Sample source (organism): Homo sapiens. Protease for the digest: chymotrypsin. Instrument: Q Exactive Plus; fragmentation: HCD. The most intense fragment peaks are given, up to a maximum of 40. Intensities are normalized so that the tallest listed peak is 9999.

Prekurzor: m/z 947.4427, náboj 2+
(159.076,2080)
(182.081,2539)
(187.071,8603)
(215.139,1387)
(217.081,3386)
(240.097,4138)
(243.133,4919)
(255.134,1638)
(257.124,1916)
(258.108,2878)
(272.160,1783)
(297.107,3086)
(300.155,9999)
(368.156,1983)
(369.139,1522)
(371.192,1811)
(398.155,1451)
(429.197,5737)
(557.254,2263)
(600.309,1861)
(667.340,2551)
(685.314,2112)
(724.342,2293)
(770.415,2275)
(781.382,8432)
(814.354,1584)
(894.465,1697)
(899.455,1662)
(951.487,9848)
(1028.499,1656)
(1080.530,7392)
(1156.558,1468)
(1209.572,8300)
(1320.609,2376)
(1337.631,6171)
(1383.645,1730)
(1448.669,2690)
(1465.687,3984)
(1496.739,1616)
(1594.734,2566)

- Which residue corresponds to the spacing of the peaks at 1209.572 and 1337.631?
  Between the peaks lies a gap of 128.059, matching glutamine (Q), for which the residue mass is 128.059.

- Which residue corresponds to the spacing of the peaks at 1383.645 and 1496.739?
  A residue mass of 113.084, that of leucine or isoleucine (L/I), matches the observed gap of 113.094.

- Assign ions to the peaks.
  182.081 y1, 297.107 y2, 398.155 y3, 667.340 y5, 781.382 y6, 894.465 y7, 951.487 y8, 1080.530 y9, 1209.572 y10, 1337.631 y11, 1465.687 y12, 1594.734 y13, 187.071 b2, 300.155 b3, 429.197 b4, 557.254 b5, 685.314 b6, 814.354 b7, 1383.645 b12, 1496.739 b13, 1320.609 y11-NH3, 1448.669 y12-NH3, 724.342 y12-H2O^2, 159.076 a2, 272.160 a3, 215.139 int. LT, 217.081 int. TD, 240.097 int. EQ-H2O, 243.133 int. LE, 257.124 int. QQ, 258.108 int. EQ, 371.192 int. LEQ

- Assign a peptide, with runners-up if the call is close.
  - DALEQQEEGINRLTDY (confidence 0.99)

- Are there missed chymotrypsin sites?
  Total missed: 2 (after L3 and L13).

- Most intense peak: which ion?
  m/z 300.155 is due to b3, that is, the first 3 residues (DAL), charge 1+.